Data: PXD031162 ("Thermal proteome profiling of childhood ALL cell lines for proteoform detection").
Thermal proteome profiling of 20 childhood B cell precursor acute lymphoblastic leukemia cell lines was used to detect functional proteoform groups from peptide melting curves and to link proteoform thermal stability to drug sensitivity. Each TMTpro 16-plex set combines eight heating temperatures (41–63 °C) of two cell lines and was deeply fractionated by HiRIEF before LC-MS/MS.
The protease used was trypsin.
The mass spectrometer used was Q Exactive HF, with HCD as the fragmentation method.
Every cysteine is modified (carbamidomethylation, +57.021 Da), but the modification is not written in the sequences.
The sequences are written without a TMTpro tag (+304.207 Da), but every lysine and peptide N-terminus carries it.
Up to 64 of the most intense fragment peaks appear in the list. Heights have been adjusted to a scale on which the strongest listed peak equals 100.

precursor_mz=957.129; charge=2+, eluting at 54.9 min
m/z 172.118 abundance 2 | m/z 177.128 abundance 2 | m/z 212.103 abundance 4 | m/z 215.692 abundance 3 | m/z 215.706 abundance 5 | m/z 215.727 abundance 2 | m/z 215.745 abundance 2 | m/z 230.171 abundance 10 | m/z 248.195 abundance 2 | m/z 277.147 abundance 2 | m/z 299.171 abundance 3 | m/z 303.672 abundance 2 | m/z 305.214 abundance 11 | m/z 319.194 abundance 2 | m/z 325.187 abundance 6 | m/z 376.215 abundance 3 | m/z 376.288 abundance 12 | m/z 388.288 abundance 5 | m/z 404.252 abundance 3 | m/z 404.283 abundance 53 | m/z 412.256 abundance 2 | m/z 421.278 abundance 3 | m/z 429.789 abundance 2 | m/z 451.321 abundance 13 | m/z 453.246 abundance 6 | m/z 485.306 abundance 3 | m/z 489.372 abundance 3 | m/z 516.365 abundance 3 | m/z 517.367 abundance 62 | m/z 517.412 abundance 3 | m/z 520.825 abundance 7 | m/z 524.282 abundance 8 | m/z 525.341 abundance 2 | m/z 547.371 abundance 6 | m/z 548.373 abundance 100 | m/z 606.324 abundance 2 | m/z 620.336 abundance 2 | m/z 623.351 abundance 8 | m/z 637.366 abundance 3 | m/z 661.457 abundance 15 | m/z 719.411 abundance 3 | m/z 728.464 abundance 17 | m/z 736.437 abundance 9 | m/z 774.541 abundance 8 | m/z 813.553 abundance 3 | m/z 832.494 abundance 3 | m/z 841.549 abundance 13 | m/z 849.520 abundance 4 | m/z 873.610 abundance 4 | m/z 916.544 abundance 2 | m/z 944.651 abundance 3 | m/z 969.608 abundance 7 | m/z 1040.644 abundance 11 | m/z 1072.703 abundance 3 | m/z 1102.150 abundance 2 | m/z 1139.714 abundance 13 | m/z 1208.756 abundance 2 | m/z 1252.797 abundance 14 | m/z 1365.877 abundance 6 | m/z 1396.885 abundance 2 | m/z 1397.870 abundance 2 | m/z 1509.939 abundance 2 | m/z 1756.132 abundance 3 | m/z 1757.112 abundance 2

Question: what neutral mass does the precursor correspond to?
The calculation (m/z − 1.00728) × 2 returns 1912.243 Da.

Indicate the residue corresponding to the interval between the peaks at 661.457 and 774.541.
The interval measures 113.084 and matches leucine or isoleucine (L/I), residue mass 113.084.

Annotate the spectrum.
[(451.321, "y1"), (548.373, "y2"), (661.457, "y3"), (774.541, "y4"), (873.610, "y5"), (944.651, "y6"), (1072.703, "y7"), (1396.885, "y10"), (404.283, "b1"), (517.367, "b2"), (728.464, "b4"), (841.549, "b5"), (969.608, "b6"), (1040.644, "b7"), (1139.714, "b8"), (1252.797, "b9"), (1365.877, "b10"), (376.288, "a1"), (489.372, "a2"), (813.553, "a5"), (212.103, "internal PN"), (299.171, "internal QAV"), (325.187, "internal LPN"), (412.256, "internal IQAV"), (453.246, "internal PNIQ"), (524.282, "internal PNIQA"), (623.351, "internal PNIQAV"), (305.214, "whole tag")]

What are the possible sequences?
VLPNIQAVLLPK (99%)

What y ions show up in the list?
y1, y2, y3, y4, y5, y6, y7 and y10.

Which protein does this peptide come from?
Histone H2A type 1-A (H2AC1, Q96QV6), residues 108 to 119; it is shared, with other genes numbering 12.

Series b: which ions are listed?
b1, b2, b4, b5, b6, b7, b8, b9 and b10.